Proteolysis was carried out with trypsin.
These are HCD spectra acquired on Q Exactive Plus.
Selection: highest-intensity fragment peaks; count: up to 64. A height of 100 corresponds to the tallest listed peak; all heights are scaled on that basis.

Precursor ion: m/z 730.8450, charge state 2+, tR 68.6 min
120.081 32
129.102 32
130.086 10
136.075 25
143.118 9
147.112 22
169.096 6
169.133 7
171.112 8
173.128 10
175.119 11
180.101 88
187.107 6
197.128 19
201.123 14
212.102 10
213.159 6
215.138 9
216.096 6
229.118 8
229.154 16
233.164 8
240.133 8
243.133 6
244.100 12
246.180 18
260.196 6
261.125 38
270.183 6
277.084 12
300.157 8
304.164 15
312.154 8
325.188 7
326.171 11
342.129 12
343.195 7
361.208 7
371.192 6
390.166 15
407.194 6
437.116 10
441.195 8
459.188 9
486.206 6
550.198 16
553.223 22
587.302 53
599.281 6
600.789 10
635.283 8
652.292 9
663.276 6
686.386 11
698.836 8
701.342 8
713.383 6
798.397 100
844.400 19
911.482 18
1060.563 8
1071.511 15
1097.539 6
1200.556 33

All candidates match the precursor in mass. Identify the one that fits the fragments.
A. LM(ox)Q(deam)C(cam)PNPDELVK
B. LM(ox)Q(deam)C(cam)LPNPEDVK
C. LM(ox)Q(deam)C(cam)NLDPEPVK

Which one? B, LM(ox)Q(deam)C(cam)LPNPEDVK.

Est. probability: 0.99
Identified fragments: y1-H2O at 129.102, y1-NH3 at 130.086, y1 at 147.112, b2-CH4SO at 197.128, int PN at 212.102, y2-NH3 at 229.154, y2 at 246.180, b2 at 261.125, int M(ox)Q(deam) at 277.084, int LPN at 325.188, b3-CH4SO at 326.171, int PED at 342.129, y3-H2O at 343.195, y3 at 361.208, b3 at 390.166, int M(ox)Q(deam)C(cam) at 437.116, int PEDV at 441.195, b4 at 550.198, int PNPED at 553.223, y5 at 587.302, b5-CH4SO at 599.281, a5 at 635.283, int PNPEDV at 652.292, b5 at 663.276, p-CH4SO^2+ at 698.836, y6 at 701.342, y7 at 798.397, y8 at 911.482, y9 at 1071.511, y10 at 1200.556